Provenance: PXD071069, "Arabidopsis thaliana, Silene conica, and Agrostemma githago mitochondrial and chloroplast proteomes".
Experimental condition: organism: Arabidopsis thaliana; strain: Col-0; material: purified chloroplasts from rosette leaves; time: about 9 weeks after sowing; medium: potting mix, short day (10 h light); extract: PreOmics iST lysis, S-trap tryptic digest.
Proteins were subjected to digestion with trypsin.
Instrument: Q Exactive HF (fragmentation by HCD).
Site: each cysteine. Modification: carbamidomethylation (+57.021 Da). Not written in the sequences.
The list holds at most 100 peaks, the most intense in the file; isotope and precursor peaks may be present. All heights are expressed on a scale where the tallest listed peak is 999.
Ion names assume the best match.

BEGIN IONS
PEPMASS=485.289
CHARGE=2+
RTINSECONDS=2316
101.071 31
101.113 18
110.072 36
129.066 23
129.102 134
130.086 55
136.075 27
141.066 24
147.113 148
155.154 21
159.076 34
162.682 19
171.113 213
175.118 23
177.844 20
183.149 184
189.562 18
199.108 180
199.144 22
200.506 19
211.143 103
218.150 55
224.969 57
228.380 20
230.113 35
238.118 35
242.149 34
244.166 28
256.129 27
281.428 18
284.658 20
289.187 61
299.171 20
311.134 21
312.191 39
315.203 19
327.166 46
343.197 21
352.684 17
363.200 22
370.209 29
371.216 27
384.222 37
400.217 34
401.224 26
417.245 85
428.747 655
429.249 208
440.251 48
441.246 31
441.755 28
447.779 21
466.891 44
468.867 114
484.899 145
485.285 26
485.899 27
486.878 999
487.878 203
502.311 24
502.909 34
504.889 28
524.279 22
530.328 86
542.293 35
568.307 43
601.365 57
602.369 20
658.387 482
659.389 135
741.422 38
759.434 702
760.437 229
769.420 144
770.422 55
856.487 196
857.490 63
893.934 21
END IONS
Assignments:
imm Q	101.071
internal GA	129.066
y1-H2O+	129.102
y1-NH3+	130.086
internal TG-H2O	141.066
y1+	147.113
internal TG	159.076
internal PT-CO	171.113
a2+	183.149
internal PT	199.108
b2+	211.143
y2+	218.150
internal TGA	230.113
internal PTG-H2O	238.118
internal LQ	242.149
internal PTG	256.129
y3+	289.187
b3+	312.191
internal PTGA	327.166
internal TGAL	343.197
internal GALQ	370.209
internal ALQA	384.222
y4-NH3+	400.217
y4+	417.245
y9++	428.747
y9++ isotope	429.249
b5+	440.251
y5+	530.328
internal PTGALQ	568.307
y6+	601.365
y6+ isotope	602.369
y7+	658.387
y7+ isotope	659.389
y8-H2O+	741.422
y8+	759.434
y8+ isotope	760.437
y9+	856.487
y9+ isotope	857.490
Rank 1: LPTGALQAAK
Est. probability: 99%
PTMs: none | Matched intensity: 65% | Cleavages seen: 9 of 9 | Neutral mass: 968.563 Da